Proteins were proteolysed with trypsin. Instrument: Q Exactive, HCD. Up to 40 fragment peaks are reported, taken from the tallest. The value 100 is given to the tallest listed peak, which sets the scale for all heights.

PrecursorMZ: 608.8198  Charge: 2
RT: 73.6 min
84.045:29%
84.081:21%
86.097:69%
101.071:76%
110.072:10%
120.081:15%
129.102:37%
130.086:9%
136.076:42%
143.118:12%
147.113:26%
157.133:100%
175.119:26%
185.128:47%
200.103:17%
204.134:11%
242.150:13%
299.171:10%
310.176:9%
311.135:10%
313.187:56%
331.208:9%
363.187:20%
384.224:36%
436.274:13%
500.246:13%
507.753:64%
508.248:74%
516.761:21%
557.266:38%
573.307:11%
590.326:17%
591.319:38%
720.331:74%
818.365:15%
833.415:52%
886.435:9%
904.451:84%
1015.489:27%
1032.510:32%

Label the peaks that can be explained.
  147.113 y1 +K
  363.187 y3 +SE
  500.246 y4 +H
  557.266 y5 +G
  720.331 y6 +Y
  833.415 y7 +L
  904.451 y8 +A
  1032.510 y9 +Q
  516.761 y9++
  185.128 b2 +AL
  313.187 b3 +Q
  384.224 b4 +A
  129.102 y1-H2O
  130.086 y1-NH3
  886.435 y8-H2O
  1015.489 y9-NH3
  507.753 y9-H2O++
  508.248 y9-NH3++
  157.133 a2
  200.103 internal-QA
  242.150 internal-LQ
  84.045 imm. E-H2O
  84.081 imm. K-NH3
  86.097 imm. L/I
  101.071 imm. Q
  110.072 imm. H
  136.076 imm. Y

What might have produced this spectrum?
ALQALYGHSEK (confident)

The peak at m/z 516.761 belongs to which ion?
Assignment for m/z 516.761: y9++, i.e. the last 9 residues (QALYGHSEK), charge 2+.

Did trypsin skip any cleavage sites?
No missed cleavages.